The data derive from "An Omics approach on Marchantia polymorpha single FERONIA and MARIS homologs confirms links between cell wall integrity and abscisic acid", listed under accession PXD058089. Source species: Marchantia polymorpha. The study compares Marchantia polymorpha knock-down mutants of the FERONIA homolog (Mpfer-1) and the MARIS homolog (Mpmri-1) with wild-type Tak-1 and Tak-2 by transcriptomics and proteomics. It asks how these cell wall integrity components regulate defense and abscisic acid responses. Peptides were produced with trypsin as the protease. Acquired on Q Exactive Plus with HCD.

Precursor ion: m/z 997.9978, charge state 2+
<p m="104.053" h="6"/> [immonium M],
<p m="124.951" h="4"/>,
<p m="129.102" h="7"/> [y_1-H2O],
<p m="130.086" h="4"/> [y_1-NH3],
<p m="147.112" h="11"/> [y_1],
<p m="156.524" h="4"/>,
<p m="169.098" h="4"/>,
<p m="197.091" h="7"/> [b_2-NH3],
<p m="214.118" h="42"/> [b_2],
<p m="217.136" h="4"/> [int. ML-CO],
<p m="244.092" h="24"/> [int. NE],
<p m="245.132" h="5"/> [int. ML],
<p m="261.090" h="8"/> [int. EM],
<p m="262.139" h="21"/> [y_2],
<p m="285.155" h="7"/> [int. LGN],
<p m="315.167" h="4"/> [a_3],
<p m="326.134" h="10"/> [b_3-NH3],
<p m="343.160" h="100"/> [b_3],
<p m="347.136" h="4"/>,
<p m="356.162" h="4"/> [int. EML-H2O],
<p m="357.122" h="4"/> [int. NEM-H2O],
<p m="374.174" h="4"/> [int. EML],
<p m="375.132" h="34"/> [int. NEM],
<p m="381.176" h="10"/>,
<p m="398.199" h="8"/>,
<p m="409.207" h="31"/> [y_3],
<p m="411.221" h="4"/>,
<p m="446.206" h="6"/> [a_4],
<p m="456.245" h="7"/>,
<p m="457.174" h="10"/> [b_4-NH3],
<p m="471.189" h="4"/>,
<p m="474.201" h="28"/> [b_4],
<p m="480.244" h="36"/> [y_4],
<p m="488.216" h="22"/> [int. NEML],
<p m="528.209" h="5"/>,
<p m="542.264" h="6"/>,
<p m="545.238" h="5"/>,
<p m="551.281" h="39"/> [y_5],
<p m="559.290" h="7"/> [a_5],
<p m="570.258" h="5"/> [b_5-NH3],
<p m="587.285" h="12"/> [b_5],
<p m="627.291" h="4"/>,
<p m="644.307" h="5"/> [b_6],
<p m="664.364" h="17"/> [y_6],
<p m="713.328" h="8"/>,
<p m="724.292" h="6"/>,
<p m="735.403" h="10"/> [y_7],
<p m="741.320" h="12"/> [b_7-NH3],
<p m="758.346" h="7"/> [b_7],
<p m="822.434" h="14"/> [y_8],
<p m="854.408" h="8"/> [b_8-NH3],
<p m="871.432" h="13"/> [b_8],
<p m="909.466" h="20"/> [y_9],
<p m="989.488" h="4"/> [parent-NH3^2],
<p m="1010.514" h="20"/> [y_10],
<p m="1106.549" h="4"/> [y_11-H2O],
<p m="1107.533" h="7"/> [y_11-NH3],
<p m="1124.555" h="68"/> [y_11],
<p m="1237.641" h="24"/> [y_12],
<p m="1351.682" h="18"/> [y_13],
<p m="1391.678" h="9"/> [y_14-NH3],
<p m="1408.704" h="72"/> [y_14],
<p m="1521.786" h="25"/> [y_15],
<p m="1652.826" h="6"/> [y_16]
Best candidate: VNEMLGNINTSSALAAFDK (confidence 99%)
PTMs: none; Elemental formula: C85H139N23O30S; Theoretical neutral mass: 1993.9779 Da; Precursor mass error: +1.6 ppm; Bonds covered: 17 of 18; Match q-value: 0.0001